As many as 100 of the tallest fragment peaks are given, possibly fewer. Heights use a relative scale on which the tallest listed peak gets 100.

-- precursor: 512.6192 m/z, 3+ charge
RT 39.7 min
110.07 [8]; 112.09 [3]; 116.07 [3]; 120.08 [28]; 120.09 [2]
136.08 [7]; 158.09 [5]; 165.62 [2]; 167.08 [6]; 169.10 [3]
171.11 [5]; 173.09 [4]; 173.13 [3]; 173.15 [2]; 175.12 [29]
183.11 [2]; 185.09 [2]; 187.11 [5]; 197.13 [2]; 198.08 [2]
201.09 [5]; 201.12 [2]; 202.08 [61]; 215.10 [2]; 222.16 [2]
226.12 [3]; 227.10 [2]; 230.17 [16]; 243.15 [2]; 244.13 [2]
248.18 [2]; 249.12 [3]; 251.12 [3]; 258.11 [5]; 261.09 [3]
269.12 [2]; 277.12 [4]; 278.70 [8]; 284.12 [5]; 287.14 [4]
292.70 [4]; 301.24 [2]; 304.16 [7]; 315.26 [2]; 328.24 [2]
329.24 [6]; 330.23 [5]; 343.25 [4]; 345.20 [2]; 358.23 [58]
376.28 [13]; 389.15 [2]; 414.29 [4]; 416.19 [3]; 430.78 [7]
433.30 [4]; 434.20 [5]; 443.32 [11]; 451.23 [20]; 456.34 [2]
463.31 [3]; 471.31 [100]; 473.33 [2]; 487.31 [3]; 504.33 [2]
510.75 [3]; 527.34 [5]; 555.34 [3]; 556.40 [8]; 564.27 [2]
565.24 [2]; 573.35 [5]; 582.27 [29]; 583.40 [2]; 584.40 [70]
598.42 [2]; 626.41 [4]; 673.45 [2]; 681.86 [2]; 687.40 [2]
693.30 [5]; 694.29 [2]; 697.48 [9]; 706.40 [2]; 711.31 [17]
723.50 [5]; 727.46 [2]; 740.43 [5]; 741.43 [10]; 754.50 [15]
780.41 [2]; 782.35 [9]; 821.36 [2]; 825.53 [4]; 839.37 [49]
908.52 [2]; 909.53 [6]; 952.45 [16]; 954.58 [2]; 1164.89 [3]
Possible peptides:
1) [TMT6plex]-QLILGAEMFER - 0.50
2) [TMT6plex]-QIILGAEMFER - 0.50
Mass alone cannot separate the I and L versions.
Neutral mass: 1534.836 Da
Ions assigned, taking the likeliest candidate:
* 175.12 = y1 +R
* 304.16 = y2 +E
* 451.23 = y3 +F
* 226.12 = y3++
* 582.27 = y4 +M
* 711.31 = y5 +E
* 782.35 = y6 +A
* 839.37 = y7 +G
* 952.45 = y8 +L
* 358.23 = b1 +[TMT6plex]-Q
* 471.31 = b2 +L
* 584.40 = b3 +I
* 697.48 = b4 +L
* 754.50 = b5 +G
* 825.53 = b6 +A
* 954.58 = b7 +E
* 158.09 = y1-NH3
* 287.14 = y2-NH3
* 434.20 = y3-NH3
* 564.27 = y4-H2O
* 565.24 = y4-NH3
* 693.30 = y5-H2O
* 821.36 = y7-H2O
* 330.23 = a1
* 443.32 = a2
* 556.40 = a3
* 171.11 = int(LG)
* 173.09 = int(AE-CO)
* 201.09 = int(AE)
* 249.12 = int(FE-CO)
* 258.11 = int(GAE)
* 261.09 = int(EM)
* 277.12 = int(FE)
* 389.15 = int(GAEM)
* 112.09 = R-NH3 immonium
* 120.08 = F immonium
* 230.17 = whole tag

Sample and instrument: The sample derives from Chryseobacterium sp. P567. The sample: strain: WX1; material: cells; time: 24 h; medium: doxycycline degradation medium. The peptides come from proteins digested with trypsin. The measurements used Orbitrap Exploris 480 as the mass spectrometer and HCD for fragmentation.